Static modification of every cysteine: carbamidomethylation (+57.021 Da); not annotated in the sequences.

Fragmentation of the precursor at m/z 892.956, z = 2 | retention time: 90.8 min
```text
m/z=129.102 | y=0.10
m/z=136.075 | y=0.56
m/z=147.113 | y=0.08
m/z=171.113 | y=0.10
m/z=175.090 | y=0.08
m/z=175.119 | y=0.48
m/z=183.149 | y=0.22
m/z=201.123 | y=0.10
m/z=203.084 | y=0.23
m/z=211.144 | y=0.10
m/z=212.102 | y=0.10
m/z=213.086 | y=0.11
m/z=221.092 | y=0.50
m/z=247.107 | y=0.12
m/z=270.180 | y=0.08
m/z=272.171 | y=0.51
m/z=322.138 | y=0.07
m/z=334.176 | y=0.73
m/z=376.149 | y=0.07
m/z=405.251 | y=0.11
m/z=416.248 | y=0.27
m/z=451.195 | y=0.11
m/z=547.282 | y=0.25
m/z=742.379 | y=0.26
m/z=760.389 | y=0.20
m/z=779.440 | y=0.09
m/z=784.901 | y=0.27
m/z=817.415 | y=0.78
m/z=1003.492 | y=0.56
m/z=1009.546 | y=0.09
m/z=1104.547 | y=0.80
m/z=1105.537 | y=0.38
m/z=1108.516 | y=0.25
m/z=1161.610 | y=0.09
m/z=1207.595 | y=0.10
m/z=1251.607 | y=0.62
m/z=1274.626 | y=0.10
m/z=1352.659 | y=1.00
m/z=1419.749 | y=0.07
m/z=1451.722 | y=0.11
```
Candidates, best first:
1. YGLVTFTWGNVSGIDR [99%]
Mods: none | Explained intensity: 68% | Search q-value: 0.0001 | Residues whose order the peaks leave open: Y1-G2, N10-V11, S12-D15
Marked peaks:
```text
m/z=129.102 | y=0.10 | id=none
m/z=136.075 | y=0.56 | id=imm Y
m/z=147.113 | y=0.08 | id=none
m/z=171.113 | y=0.10 | id=internal GL
m/z=175.090 | y=0.08 | id=none
m/z=175.119 | y=0.48 | id=y1
m/z=183.149 | y=0.22 | id=none
m/z=201.123 | y=0.10 | id=internal VT
m/z=203.084 | y=0.23 | id=b2-H2O
m/z=211.144 | y=0.10 | id=none
m/z=212.102 | y=0.10 | id=none
m/z=213.086 | y=0.11 | id=none
m/z=221.092 | y=0.50 | id=b2
m/z=247.107 | y=0.12 | id=none
m/z=270.180 | y=0.08 | id=internal GLV
m/z=272.171 | y=0.51 | id=none
m/z=322.138 | y=0.07 | id=none
m/z=334.176 | y=0.73 | id=b3
m/z=376.149 | y=0.07 | id=none
m/z=405.251 | y=0.11 | id=none
m/z=416.248 | y=0.27 | id=none
m/z=451.195 | y=0.11 | id=none
m/z=547.282 | y=0.25 | id=y5
m/z=742.379 | y=0.26 | id=y7-H2O
m/z=760.389 | y=0.20 | id=y7
m/z=779.440 | y=0.09 | id=none
m/z=784.901 | y=0.27 | id=none
m/z=817.415 | y=0.78 | id=y8
m/z=1003.492 | y=0.56 | id=y9
m/z=1009.546 | y=0.09 | id=none
m/z=1104.547 | y=0.80 | id=y10
m/z=1105.537 | y=0.38 | id=none
m/z=1108.516 | y=0.25 | id=none
m/z=1161.610 | y=0.09 | id=none
m/z=1207.595 | y=0.10 | id=none
m/z=1251.607 | y=0.62 | id=y11
m/z=1274.626 | y=0.10 | id=none
m/z=1352.659 | y=1.00 | id=y12
m/z=1419.749 | y=0.07 | id=none
m/z=1451.722 | y=0.11 | id=y13
```

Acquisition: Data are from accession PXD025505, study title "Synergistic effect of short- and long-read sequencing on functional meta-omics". Sample details: organism: human gut metagenome; material: feces; clinical group: healthy; extract: protein fraction from sequential DNA/RNA/protein extraction, in-gel tryptic digest. The enzyme used for digestion was trypsin. Instrument of acquisition: Q Exactive HF.